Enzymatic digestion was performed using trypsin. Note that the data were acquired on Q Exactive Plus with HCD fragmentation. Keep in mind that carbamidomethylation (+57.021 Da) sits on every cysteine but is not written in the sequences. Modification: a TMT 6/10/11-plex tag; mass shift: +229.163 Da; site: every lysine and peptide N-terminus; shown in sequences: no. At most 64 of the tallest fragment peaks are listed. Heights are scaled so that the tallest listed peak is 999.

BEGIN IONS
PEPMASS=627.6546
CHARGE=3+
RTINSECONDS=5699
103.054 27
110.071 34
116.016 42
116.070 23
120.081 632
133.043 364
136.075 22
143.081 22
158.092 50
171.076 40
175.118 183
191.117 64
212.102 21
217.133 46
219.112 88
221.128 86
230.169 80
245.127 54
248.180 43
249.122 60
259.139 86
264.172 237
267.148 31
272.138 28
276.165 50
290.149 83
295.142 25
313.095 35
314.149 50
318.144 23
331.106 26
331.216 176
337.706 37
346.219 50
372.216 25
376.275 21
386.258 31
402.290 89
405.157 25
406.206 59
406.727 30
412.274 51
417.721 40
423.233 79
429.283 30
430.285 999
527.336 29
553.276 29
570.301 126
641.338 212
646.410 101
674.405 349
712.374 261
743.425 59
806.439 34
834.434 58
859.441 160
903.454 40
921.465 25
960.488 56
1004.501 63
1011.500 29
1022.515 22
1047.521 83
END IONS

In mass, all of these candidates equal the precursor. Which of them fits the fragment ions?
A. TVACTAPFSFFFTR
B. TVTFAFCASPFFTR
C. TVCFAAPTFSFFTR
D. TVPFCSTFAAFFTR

TVPFCSTFAAFFTR, labeled D. b and y ions matched: 6 for A, 6 for B, 6 for C and 16 for D.

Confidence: confident
Marked peaks: b2 430.285, F immonium 120.081, C(cam) immonium 133.043, b4 674.405, y6 712.374, y5 641.338, y1 175.118, b1 331.216, y7 859.441, y4 570.301, a4 646.410, a2 402.290, int(FA) 219.112, y2-NH3 259.139, int(TF-CO) 221.128, y9 1047.521, int(FAA) 290.149, tag ion 230.169, y3 423.233, int(FA-CO) 191.117, b7-H2O 1004.501, int(TF) 249.122, y3-NH3 406.206, b5 834.434, y8 960.488, int(PF) 245.127, b2-H2O 412.274, y2 276.165, y1-NH3 158.092, int(PF-CO) 217.133, b6-H2O 903.454, a5 806.439, int(FF-CO) 267.148, b3 527.336, y4-NH3 553.276, b6 921.465, int(FF) 295.142, int(PFC) 405.157, int(AA) 143.081, b7 1022.515